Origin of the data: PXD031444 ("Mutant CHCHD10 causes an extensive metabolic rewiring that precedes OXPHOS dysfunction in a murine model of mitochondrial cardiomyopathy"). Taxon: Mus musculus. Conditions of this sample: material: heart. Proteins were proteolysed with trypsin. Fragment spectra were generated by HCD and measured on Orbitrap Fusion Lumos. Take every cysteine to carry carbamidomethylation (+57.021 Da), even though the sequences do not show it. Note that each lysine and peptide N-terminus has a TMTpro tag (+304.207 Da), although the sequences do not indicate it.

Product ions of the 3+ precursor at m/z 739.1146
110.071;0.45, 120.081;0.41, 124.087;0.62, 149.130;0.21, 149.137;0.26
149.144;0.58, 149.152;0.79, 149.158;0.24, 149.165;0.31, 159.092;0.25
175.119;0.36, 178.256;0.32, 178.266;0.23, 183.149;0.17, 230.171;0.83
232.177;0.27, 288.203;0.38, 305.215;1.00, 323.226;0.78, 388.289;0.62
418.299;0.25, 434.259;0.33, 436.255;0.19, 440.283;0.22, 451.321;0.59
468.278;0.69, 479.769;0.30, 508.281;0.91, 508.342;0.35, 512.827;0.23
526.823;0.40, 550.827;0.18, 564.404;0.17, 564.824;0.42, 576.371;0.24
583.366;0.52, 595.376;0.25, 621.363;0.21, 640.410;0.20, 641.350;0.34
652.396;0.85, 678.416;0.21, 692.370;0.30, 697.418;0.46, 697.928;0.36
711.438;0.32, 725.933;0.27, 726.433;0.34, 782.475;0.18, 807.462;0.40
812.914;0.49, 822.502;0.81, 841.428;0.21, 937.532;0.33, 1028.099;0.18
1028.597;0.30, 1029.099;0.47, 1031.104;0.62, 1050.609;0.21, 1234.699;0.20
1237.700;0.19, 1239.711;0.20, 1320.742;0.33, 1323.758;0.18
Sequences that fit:
  EKWLLDGIGSGK (0.99)
Monoisotopic mass: 2214.3194 Da
Share of listed intensity explained: 29%
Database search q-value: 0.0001
Taxon: Mus musculus
Measured neutral mass: 2214.322 Da
Interpreted peaks:
Imm-W	159.092
cleaved tag	305.215
b1	434.259
y1	451.321
y2	508.342
b3 2+	526.823
b4 2+	583.366
y3	595.376
y4	652.396
b6 2+	697.418
b7 2+	725.933
b7 2+ iso1	726.433
b8 2+	782.475
y6	822.502
y7	937.532
y8	1050.609